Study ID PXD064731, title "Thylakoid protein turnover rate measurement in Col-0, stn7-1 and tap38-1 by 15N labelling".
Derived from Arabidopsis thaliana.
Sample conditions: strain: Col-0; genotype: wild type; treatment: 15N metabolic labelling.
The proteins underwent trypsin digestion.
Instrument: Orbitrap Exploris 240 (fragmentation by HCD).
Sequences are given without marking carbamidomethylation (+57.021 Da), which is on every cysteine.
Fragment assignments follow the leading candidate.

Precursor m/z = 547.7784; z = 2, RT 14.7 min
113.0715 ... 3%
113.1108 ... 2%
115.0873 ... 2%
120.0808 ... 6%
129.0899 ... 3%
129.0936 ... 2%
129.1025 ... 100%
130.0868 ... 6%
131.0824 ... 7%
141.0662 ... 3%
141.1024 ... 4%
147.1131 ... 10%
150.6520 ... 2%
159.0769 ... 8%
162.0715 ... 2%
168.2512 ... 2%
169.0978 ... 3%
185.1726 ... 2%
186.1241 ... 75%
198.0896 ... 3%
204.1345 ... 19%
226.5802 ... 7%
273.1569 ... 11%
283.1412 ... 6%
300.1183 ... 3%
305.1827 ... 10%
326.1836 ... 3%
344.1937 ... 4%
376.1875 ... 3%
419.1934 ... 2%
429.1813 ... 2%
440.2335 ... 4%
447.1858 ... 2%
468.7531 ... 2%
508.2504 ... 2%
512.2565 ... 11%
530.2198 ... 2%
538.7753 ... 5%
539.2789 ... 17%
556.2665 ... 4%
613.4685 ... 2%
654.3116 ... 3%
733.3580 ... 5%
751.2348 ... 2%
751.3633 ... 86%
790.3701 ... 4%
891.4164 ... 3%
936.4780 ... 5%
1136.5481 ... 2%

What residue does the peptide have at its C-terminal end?
K (lysine).

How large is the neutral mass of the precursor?
The calculation (m/z − 1.00728) × 2 returns 1093.542 Da.

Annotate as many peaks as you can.
y1 +K 147.1131; y2 +G 204.1345; y3 +T 305.1827; y5 +SF 539.2789; y6 +D 654.3116; y7 +P 751.3633; y7^2 376.1875; y8^2 +K 440.2335; y9 +G 936.4780; y10^2 +S 512.2565; b2 +AS 159.0769; b4 +GK 344.1937; b6 +PD 556.2665; b8 +SF 790.3701; b9 +T 891.4164; y1-H2O 129.1025; y1-NH3 130.0868; y2-H2O 186.1241; y7-H2O 733.3580; b2-H2O 141.0662; b3-H2O 198.0896; b4-H2O 326.1836; a2 131.0824; prec-H2O^2 538.7753; internal-SGK 273.1569; internal-PDS 300.1183; internal-PDSF 447.1858; immonium F 120.0808

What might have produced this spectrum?
ASGKPDSFTGK, 99%

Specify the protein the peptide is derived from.
Oxygen-evolving enhancer protein 1-1, chloroplastic (PSBO1, P23321), residues 220 to 230.

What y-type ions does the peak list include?
y1, y2, y3, y5, y6, y7, y8, y9 and y10.